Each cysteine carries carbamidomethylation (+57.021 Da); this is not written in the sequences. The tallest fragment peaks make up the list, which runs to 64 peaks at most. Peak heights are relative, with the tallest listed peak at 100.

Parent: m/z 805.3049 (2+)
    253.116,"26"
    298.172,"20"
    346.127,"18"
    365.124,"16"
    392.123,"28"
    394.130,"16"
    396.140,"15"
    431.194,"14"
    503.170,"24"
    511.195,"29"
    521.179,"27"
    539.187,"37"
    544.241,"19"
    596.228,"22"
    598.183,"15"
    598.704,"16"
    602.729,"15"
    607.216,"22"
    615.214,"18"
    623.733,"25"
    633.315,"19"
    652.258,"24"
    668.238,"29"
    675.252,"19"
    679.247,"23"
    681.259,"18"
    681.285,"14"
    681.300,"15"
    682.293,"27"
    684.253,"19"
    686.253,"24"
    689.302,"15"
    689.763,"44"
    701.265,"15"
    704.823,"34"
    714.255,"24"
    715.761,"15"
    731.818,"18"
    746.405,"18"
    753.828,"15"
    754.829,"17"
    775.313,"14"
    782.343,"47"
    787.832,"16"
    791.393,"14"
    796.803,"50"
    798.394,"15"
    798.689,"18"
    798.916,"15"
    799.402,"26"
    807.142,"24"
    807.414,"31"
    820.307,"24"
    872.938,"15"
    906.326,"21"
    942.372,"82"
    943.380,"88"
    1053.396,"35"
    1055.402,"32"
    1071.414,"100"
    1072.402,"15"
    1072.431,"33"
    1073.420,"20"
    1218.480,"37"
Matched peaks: 253.116 -> y2 +SF, 544.241 -> y4 +YQ, 681.300 -> y5 +H, 782.343 -> y6 +T, 942.372 -> y7 +C, 1071.414 -> y8 +E, 1218.480 -> y9 +F, 689.763 -> y10^2 +C, 392.123 -> b4, 539.187 -> b5 +F, 668.238 -> b6 +E, 615.214 -> b10^2, 679.247 -> b11^2 +Q, 1053.396 -> y8-H2O, 681.259 -> y10-NH3^2, 521.179 -> b5-H2O, 714.255 -> b12-NH3^2, 511.195 -> a5, 796.803 -> parent-NH3^2, 943.380 -> y7 13C
Potential peptides:
* GSSCFECTHYQSF 0.99
Calculated mass: 1608.5973 Da
Bonds covered: 9 of 12
Source protein: Catechol O-methyltransferase (COMT, P21964)
Protein positions: 235-247
Organism: Homo sapiens
Termini: one end was not made by the enzyme
Order taken from the database: G1-S3, S12-F13

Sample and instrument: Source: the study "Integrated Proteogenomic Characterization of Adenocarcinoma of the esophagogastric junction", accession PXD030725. Taxon: Homo sapiens. The sample: material: esophagogastric junction tissue. Protein cleavage by trypsin. For these measurements the instrument was autoflex.